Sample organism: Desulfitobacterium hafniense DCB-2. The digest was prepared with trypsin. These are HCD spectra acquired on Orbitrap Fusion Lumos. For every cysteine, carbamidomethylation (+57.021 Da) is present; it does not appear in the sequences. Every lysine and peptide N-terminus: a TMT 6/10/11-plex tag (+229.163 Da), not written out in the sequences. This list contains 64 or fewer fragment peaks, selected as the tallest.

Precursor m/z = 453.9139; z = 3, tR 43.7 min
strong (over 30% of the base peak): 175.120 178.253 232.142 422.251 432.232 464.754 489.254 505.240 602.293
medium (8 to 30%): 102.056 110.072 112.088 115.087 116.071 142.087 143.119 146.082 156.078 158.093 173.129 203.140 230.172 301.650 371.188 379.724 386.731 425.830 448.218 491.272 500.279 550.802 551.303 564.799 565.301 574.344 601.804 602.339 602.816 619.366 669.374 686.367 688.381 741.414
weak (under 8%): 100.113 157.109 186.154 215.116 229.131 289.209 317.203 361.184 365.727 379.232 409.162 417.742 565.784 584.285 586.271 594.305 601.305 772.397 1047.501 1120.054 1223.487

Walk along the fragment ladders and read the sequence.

The uncharged mass of the precursor at m/z 453.9139 (3+) is 1358.720 Da.

From a start of water plus a proton (19.018), the y ions read from the C-terminal end:
y1 175.120: +156.102 = R
y2 232.142: +57.022 = G
y3 361.184: +129.042 = E
y4 448.218: +87.034 = S
y5 505.240: +57.022 = G
y6 602.293: +97.053 = P
From the end of the y ladder to the whole peptide (MH+): 757.43 = a gap, left open

b ions in order from the N-terminus, measured from a proton (1.007):
b1 317.203: +316.196 = S with the terminal +229.16
b2 432.232: +115.029 = D
b3 489.254: +57.022 = G
b4 602.339: +113.085 = L/I

From b 602.339, y 602.293 and the neutral mass: 156.10 = R

The matched peptide reads SDGIRPGSEGR and has a calculated mass of 1358.711 Da. Telling L from I takes more than these masses.

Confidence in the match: 99%
Explained peaks:
102.06: immonium E
112.09: immonium R-17
157.11: y1-18
158.09: y1-17
175.12: y1
215.12: y2-17
230.17: cleaved tag
232.14: y2
289.21: a1
301.65: y6^2
317.20: b1
361.18: y3
371.19: y7-17^2
379.72: b5^2
432.23: b2
448.22: y4
464.75: y9^2
489.25: b3
491.27: b8-18^2
500.28: b8^2
505.24: y5
564.80: b9^2
574.34: a4
584.29: y6-18
602.29: y6
602.34: b4
741.41: b5-17